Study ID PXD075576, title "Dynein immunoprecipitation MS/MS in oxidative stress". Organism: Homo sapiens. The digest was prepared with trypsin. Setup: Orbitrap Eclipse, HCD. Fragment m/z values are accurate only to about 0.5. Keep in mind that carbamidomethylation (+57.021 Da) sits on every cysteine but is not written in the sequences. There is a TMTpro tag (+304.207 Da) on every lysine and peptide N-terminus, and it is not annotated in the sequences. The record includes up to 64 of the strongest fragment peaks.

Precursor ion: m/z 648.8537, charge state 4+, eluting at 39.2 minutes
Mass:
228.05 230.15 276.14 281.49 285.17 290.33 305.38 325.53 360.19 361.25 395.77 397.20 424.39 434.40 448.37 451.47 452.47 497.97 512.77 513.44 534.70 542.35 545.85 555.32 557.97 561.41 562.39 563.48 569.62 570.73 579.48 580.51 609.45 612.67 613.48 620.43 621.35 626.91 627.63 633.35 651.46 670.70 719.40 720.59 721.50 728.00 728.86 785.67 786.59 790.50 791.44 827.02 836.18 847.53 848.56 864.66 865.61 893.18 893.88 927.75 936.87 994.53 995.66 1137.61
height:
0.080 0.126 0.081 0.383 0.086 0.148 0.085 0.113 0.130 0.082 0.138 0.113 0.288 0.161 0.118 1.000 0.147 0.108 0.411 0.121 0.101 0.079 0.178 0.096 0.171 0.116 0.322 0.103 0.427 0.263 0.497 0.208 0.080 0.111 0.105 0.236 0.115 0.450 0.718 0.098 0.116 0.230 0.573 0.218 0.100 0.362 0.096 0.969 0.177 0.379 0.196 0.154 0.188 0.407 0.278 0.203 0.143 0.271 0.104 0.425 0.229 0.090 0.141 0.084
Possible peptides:
1. KSAEIDSDDTGGSAAQK (0.99)
PTMs: only the fixed ones | Theoretical neutral mass: 2591.3860 Da | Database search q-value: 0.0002 | Protein: Kinesin-1 heavy chain (KIF5B, P33176) | Location: 813-829 | Stretches of unproven order: K1-A3, E4-I5
Marked peaks:
- y1, 451.47
- b9²⁺, 785.67
- y10²⁺, 627.63
- y2, 579.48
- b6²⁺, 626.91
- b5²⁺ or y9²⁺, 569.62
- y8²⁺ or b4²⁺, 512.77
- b8²⁺, 728.00
- b12²⁺, 893.18
- y11²⁺ or b7²⁺, 670.70
- b13²⁺, 936.87
- y2+i, 580.51
- b11²⁺, 864.66
- b10²⁺, 836.18
- b10-H2O²⁺, 827.02
- y2²⁺, 290.33
- y1+i, 452.47
- b3²⁺, 448.37
- y3-NH3, 633.35
- b5, 1137.61